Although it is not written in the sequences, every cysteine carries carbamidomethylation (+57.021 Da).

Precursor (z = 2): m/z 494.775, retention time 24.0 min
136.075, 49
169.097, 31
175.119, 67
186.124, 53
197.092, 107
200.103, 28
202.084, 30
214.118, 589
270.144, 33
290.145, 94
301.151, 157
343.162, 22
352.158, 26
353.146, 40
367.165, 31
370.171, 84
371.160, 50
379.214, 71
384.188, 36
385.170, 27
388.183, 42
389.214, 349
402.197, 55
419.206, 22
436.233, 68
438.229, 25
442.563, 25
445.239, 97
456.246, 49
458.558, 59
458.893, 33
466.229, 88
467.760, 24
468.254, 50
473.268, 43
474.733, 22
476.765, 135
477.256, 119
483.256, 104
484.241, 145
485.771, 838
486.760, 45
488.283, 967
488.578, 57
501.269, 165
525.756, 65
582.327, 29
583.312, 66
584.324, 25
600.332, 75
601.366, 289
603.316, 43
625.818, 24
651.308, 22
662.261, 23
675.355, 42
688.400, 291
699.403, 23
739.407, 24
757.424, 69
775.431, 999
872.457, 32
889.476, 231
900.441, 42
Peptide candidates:
1) VNSSLVVDR | 99%
Mods: none
Explained intensity: 82%
Observed mass: 987.535 Da
Order taken from the database: none
Peak identities: 175.119: y1, 186.124: a2, 197.092: b2-NH3, 202.084: internal NS, 214.118: b2, 290.145: y2, 301.151: b3, 370.171: b4-H2O, 371.160: b4-NH3, 379.214: y7-H2O 2+, 388.183: b4, 389.214: y3, 402.197: internal NSSL, 436.233: y8-H2O 2+, 445.239: y8 2+, 473.268: a5, 483.256: b5-H2O, 484.241: b5-NH3, 485.771: prec-H2O 2+, 488.283: y4, 501.269: b5, 582.327: b6-H2O, 583.312: b6-NH3, 600.332: b6, 601.366: y5, 688.400: y6, 699.403: b7, 757.424: y7-H2O, 775.431: y7, 889.476: y8

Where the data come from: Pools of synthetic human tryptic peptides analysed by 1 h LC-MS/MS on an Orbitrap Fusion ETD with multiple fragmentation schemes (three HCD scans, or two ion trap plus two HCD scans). The sample: run type: standard. Note that fragmentation was by HCD. No biological sample was used; the peptides were synthesised.